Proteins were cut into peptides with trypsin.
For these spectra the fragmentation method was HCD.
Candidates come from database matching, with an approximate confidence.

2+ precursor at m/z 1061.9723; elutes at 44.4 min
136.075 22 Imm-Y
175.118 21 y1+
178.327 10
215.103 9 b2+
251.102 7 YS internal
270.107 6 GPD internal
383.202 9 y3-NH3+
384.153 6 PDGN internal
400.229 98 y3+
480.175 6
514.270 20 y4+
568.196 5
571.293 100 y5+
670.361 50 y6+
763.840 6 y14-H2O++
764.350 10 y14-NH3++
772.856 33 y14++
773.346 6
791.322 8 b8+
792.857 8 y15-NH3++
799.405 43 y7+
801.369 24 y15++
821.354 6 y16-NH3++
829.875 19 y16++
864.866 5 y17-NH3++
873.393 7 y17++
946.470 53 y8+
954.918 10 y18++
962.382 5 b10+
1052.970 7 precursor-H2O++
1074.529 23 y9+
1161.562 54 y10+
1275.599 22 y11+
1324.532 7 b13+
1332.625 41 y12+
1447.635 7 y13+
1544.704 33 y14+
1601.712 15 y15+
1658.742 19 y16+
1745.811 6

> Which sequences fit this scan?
{"VDYSGGPDGNSQFEVGNPQR": 0.99}

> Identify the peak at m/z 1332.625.
The peak at m/z 1332.625 comes from y12+, that is, the last 12 residues (GNSQFEVGNPQR), charge 1+.

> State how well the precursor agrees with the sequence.
Referenced to the computed m/z of 1061.9749, the error is -2.4 ppm.

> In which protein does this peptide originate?
Double-strand break repair protein (RHTO0S_04e10594g, A0A061AQJ1, Rhodotorula toruloides), residues 406 to 425; the same sequence is also encoded elsewhere (other genes: 2).